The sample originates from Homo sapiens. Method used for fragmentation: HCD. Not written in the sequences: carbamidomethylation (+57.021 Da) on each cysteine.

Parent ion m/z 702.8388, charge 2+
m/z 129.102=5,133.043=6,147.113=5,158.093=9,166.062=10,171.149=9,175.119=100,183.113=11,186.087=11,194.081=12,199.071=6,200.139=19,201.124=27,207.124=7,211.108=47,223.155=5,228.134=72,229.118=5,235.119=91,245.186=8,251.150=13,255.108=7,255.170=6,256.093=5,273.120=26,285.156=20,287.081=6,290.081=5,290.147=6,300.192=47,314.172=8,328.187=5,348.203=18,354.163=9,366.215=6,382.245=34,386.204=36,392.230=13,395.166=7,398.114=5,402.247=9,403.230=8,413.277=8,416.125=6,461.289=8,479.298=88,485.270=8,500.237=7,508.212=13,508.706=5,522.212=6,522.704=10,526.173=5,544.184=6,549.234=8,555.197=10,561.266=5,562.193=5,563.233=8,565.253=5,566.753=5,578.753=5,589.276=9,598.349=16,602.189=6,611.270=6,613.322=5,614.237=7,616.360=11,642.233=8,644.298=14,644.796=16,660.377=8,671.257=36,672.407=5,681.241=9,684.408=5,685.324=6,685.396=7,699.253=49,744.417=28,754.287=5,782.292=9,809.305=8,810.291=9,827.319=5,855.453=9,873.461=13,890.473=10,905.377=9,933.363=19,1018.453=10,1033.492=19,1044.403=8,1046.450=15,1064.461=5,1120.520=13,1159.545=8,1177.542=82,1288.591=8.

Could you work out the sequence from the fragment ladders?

Precursor neutral mass is 1403.663 Da (m/z 702.8388, charge state 2+).

Here is the y series, read from the C-terminus and starting from water plus a proton (19.018):
y2 245.186: +226.168 = a mass that would fit L/I + L/I
y3 382.245: +137.059 = H
y4 479.298: +97.053 = P
y5 616.360: +137.062 = H
y ion 744.417: +128.057 = a gap (could be Q, or A + G, in either order)
y ion 873.461: +129.044 = E
y ion 1033.492: +160.031 = C(+57.02)
y ion 1120.520: +87.028 = S
y ion 1177.542: +57.022 = G
Whole peptide (MH+) minus the last y ion: 227.13 = a gap (could be A + R, or L/I + N, or Q + V, in either order)

b series, read from the N-terminus, beginning at a proton (1.007):
b2 228.134: +227.127 = a gap (could be A + R, or L/I + N, or Q + V, in either order)
b3 285.156: +57.022 = G

So far the sequence reads [227.127 Da]GSCE[128.057 Da]HPH[226.168 Da], with masses in place of the unread parts.

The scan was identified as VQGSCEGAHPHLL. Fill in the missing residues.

- VQ: calculated 227.127, observed 227.127
- GA: calculated 128.059, observed 128.057
- LL: calculated 226.168, observed 226.168
The peptide's calculated mass is 1403.662 Da.

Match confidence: 99%
Labelled peaks:
  133.04 C(cam) immonium
  200.14 a_2
  211.11 b_2-NH3
  228.13 b_2
  245.19 y_2
  255.11 int QGS-H2O
  273.12 int QGS
  285.16 b_3
  348.20 int PHL
  382.25 y_3
  395.17 int EGAH
  461.29 y_4-H2O
  479.30 y_4
  589.28 y_11(2+)
  616.36 y_5
  644.30 y_12-H2O(2+)
  644.80 y_12-NH3(2+)
  744.42 y_7
  855.45 y_8-H2O
  873.46 y_8
  1033.49 y_9
  1120.52 y_10
  1177.54 y_11